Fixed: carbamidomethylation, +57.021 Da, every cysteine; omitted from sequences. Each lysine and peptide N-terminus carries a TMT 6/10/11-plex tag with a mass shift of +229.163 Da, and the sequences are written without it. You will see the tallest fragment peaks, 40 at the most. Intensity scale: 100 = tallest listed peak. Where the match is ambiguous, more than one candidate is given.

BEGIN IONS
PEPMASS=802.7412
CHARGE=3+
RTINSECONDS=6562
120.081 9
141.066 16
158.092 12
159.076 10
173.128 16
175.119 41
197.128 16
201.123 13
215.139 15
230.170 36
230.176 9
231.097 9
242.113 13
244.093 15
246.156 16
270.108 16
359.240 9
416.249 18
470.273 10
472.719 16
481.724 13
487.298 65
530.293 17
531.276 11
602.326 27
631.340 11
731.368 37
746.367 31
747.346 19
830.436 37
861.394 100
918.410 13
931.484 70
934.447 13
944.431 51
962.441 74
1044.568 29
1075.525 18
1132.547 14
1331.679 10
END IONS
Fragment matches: 175.119 y1 +R, 246.156 y2 +A, 359.240 y3 +L, 487.298 y4 +Q, 602.326 y5 +D, 731.368 y6 +E, 830.436 y7 +V, 931.484 y8 +T, 1044.568 y9 +I, 1331.679 y12 +GTE, 416.249 b1 +W, 530.293 b2 +N, 631.340 b3 +T, 746.367 b4 +D, 861.394 b5 +N[Deamidated], 962.441 b6 +T, 1075.525 b7 +L, 1132.547 b8 +G, 158.092 y1-NH3, 470.273 y4-NH3, 944.431 b6-H2O, 934.447 a6, 141.066 int(GT-H2O), 159.076 int(GT), 173.128 int(TV-CO), 197.128 int(TL-H2O), 201.123 int(TV), 215.139 int(TL), 231.097 int(TE), 244.093 int(DQ), 230.170 whole tag
Rank 1: WNTDN[Deamidated]TLGTEITVEDQLAR - strong
Monoisotopic mass: 2405.1913 Da
Precursor mass error: +4.3 ppm
Matched intensity: 88%
Precursor neutral mass: 2405.202 Da
Order not shown by the fragments: T9-E10

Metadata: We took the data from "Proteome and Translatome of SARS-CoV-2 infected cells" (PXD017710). Taxonomy: Homo sapiens. Experimental condition: run type: fraction series; material: cells; fraction: 2. For digestion, trypsin was used. Fragment spectra were generated by HCD and measured on Q Exactive HF.